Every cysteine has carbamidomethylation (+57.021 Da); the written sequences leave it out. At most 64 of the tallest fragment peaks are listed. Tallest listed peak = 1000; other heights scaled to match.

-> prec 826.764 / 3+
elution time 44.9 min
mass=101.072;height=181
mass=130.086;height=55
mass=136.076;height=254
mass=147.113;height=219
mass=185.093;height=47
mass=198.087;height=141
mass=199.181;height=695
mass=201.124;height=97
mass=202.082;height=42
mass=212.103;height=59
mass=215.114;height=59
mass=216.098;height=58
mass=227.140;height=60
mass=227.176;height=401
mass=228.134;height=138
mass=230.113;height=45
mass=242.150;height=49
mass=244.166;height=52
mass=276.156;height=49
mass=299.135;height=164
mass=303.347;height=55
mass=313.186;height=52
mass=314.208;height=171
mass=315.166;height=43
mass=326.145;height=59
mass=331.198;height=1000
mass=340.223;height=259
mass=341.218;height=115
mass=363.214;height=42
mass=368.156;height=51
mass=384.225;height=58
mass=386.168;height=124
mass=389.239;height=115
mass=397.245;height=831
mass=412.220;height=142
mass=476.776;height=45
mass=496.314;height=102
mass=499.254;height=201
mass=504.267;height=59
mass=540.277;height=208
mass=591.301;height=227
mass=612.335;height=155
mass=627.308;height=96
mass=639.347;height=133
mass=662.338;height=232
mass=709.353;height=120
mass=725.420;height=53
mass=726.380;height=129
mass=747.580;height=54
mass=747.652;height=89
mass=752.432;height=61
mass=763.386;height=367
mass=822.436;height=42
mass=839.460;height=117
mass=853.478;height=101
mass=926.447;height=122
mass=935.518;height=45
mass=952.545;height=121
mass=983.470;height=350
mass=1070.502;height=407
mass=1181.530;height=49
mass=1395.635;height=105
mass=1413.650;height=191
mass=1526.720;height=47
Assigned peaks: 147.113 (y1 +K), 276.156 (y2 +E), 389.239 (y3 +L), 504.267 (y4 +D), 591.301 (y5 +S), 662.338 (y6 +A), 763.386 (y7 +T), 926.447 (y8 +Y), 983.470 (y9 +G), 1070.502 (y10 +S), 1413.650 (y14), 227.176 (b2 +II), 314.208 (b3 +S), 612.335 (b6 +PSN), 725.420 (b7 +I), 853.478 (b8 +Q), 952.545 (b9 +V), 130.086 (y1-NH3), 1181.530 (y11-NH3), 1395.635 (y14-H2O), 935.518 (b9-NH3), 199.181 (a2), 185.093 (internal SP), 198.087 (internal QS-H2O), 201.124 (internal IS), 202.082 (internal SN), 212.103 (internal TQ-H2O), 216.098 (internal QS), 228.134 (internal NI), 230.113 (internal TQ), 242.150 (internal IQ), 299.135 (internal PSN), 315.166 (internal SNI), 341.218 (internal IQV), 386.168 (internal SPSN), 412.220 (internal PSNI), 540.277 (internal PSNIQ), 639.347 (internal PSNIQV), 101.072 (imm Q), 136.076 (imm Y)
Best match: IISPSNIQVIGGTQSGYTASDLEK
Assignment confidence: 99%
Alternative assignments: none close
Mods: none
Calculated mass: 2477.2649 Da
Matched intensity: 63%
Bond coverage: 17 of 23
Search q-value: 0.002
Neutral mass: 2477.270 Da
Residues whose order the peaks leave open: P4-N6, G11-Q14

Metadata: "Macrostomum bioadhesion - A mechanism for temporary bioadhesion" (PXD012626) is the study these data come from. Organism: Macrostomum lignano. Footprint, tail tissue or PNA pull-down proteins reduced (DTT), alkylated (iodoacetamide), digested with trypsin, chymotrypsin, V8, LysC or LysN, ZipTip C18 cleanup; nano-HPLC C18 column coupled to Q Exactive. Recorded for this sample: strain: DV1; material: tail tissue; extract: deglycosylated. Peptides were generated by digestion with trypsin. These are HCD spectra acquired on Q Exactive.